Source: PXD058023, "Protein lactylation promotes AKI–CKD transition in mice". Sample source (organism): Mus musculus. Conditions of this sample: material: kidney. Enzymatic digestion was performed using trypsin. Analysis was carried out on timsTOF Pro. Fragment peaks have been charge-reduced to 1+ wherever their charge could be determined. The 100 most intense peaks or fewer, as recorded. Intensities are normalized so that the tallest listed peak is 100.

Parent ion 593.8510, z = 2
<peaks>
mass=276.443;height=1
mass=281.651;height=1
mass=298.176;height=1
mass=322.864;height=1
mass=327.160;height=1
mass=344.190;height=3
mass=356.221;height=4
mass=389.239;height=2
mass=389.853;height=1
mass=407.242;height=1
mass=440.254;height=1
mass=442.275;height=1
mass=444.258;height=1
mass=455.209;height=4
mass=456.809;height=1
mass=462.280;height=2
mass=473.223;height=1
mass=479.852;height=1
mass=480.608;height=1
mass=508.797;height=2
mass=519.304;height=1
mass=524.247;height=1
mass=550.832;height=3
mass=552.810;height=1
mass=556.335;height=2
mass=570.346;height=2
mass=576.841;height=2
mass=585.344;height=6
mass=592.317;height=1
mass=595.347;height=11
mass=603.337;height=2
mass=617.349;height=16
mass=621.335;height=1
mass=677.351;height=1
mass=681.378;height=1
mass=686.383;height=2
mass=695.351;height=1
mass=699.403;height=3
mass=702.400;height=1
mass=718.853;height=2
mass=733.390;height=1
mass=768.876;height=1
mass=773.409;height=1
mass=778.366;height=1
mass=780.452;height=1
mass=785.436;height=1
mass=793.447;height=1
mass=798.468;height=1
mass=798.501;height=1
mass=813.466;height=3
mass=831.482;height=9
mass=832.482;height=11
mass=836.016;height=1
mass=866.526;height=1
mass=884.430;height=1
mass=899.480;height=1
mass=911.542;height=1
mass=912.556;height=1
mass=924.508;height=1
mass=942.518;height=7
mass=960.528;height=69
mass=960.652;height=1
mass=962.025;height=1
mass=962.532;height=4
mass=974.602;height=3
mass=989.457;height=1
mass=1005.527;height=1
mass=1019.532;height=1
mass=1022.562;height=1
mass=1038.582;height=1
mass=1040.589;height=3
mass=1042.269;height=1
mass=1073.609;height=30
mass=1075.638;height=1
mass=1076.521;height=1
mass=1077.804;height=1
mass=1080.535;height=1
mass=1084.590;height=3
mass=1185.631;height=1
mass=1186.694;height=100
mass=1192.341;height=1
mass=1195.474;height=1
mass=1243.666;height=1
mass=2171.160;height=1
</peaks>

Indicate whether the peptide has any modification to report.
Yes (hydroxyisobutyrylation on K4).

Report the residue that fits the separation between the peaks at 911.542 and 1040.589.
The gap equals 129.047 and corresponds to glutamate (E), which has a residue mass of 129.043.

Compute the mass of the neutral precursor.
Applying (m/z − 1.00728) × 2 yields 1185.687 Da.

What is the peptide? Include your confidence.
LLEK(+86.04)EVLEK (prob. 90%)

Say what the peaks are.
b3+ 356.221
y3+ 389.239
y6-H2O++ 407.242
internal EK(+86.04)E 473.223
internal K(+86.04)EVL 556.335
b4+ 570.346
p-NH3++ 585.344
y5+ 617.349
b5-H2O+ 681.378
b5+ 699.403
b6-H2O+ 780.452
b6+ 798.468
y6-H2O+ 813.466
y6+ 831.482
b7+ 911.542
y7-H2O+ 942.518
y7+ 960.528
b8-H2O+ 1022.562
b8+ 1040.589
y8+ 1073.609
p+ 1186.694

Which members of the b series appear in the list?
b3, b4, b5, b6, b7 and b8.